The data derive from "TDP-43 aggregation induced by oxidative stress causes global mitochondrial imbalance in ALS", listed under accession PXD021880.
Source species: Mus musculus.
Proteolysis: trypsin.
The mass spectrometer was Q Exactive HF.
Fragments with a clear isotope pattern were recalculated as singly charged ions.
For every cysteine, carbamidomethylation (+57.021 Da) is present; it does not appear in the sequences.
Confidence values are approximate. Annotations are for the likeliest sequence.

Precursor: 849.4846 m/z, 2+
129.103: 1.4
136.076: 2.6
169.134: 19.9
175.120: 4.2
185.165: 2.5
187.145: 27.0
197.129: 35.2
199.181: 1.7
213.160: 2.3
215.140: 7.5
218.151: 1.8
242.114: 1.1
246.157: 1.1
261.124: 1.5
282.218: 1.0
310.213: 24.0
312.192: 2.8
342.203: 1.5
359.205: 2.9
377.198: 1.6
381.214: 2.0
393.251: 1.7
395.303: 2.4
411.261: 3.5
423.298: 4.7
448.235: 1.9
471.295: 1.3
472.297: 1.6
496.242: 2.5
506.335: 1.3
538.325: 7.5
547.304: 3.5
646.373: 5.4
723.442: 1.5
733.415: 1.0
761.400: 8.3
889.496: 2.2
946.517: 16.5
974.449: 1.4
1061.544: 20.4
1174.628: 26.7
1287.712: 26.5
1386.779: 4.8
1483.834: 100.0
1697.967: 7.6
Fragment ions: y1 = 175.120; internal-VI-CO = 185.165; a2 = 187.145; b2-H2O = 197.129; internal-VI = 213.160; b2 = 215.140; y2 = 246.157; internal-IPV = 310.213; b3 = 312.192; internal-ILD = 342.203; y3 = 377.198; b4-H2O = 393.251; b4 = 411.261; internal-IPVI = 423.298; y4 = 448.235; b5-H2O = 506.335; internal-PVILD = 538.325; y5 = 547.304; y6 = 646.373; y14-H2O++ = 733.415; y7 = 761.400; y8 = 889.496; y9 = 946.517; y10 = 1061.544; y11 = 1174.628; y12 = 1287.712; y13 = 1386.779; y14 = 1483.834; prec = 1697.967
Call: TIPVILDGKDVVAMAR
ID confidence: near certain, 99%
Also possible: none
Chemical formula: C75H132N20O22S
Calculated monoisotopic mass: 1696.9546 Da
Intensity explained: 88%
Species: Mus musculus
Measured neutral mass: 1696.955 Da
Order taken from the database: T1-I2